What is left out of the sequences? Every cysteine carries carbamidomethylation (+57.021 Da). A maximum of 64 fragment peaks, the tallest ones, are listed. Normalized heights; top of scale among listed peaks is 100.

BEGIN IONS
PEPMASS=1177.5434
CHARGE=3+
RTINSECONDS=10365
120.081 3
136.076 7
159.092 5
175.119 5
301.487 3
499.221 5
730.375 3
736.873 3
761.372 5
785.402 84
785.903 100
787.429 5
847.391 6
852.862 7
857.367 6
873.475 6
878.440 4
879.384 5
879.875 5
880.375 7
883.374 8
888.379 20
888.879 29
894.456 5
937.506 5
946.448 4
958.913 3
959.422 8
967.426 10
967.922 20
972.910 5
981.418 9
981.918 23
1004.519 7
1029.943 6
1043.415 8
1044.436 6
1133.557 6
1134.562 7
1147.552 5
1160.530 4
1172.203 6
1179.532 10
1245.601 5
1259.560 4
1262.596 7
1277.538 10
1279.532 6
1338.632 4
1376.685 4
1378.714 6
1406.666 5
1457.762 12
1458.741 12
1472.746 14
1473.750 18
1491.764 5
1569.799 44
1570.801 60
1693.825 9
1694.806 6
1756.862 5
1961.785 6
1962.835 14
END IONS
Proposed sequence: EMMTGGLHGEPHPSDQAWPPLEEMSPLNLSSR
Probability correct: 90%
Alternative assignments: none close
Calculated mass: 3529.6065 Da
Mass error: +0.5 ppm
Matched intensity: 65%
Species: Gallus gallus
Observed mass: 3529.608 Da
Order taken from the database: E1-H8, G9-E10, P11-H12, P13-Q16, P20-L21, S25-S31
Annotated peaks:
- 159.092: immonium W
- 175.119: y1
- 736.873: y13++
- 785.402: y14++
- 785.903: y14++ 13C
- 852.862: b16++
- 857.367: b8
- 873.475: y8
- 878.440: y15++
- 879.384: b17-H2O++
- 879.875: b17-NH3++
- 880.375: b17-NH3++ 13C
- 888.379: b17++
- 888.879: b17++ 13C
- 972.910: b18-NH3++
- 981.418: b18++
- 1004.519: y9
- 1029.943: b19++
- 1043.415: b10
- 1133.557: y10
- 1134.562: y10 13C
- 1262.596: y11
- 1277.538: b12
- 1472.746: y13
- 1473.750: y13 13C
- 1569.799: y14
- 1570.801: y14 13C

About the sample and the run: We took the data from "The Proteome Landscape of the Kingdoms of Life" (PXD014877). The sample: organism: Gallus gallus; fraction: high-pH fraction 7. Protease: trypsin. Instrument used: Q Exactive. Fragmentation used: HCD.